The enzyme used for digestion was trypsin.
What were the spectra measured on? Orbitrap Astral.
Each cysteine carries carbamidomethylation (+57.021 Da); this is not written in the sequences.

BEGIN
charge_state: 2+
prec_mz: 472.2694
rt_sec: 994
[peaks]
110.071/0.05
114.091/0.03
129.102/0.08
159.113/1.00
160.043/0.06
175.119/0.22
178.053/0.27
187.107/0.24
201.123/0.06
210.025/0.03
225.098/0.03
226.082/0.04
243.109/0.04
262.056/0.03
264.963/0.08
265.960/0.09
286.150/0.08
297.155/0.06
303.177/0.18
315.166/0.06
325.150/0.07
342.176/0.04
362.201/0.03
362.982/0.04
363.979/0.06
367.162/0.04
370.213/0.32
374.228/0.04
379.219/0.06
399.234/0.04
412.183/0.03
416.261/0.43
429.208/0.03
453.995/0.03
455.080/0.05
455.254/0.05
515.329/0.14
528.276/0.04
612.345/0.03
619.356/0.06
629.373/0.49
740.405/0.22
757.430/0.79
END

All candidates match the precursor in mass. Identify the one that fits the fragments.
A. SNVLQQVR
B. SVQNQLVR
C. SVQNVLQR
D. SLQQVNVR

Which one? C, SVQNVLQR.

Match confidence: 99%
What each peak is: 159.113 = a2, 175.119 = y1, 187.107 = b2, 243.109 = internal QN, 286.150 = y2-NH3, 297.155 = b3-H2O, 303.177 = y2, 315.166 = b3, 342.176 = internal VQN, 379.219 = y6++, 399.234 = y3-NH3, 412.183 = b4-NH3, 416.261 = y3, 429.208 = b4, 515.329 = y4, 528.276 = b5, 612.345 = y5-NH3, 629.373 = y5, 740.405 = y6-NH3, 757.430 = y6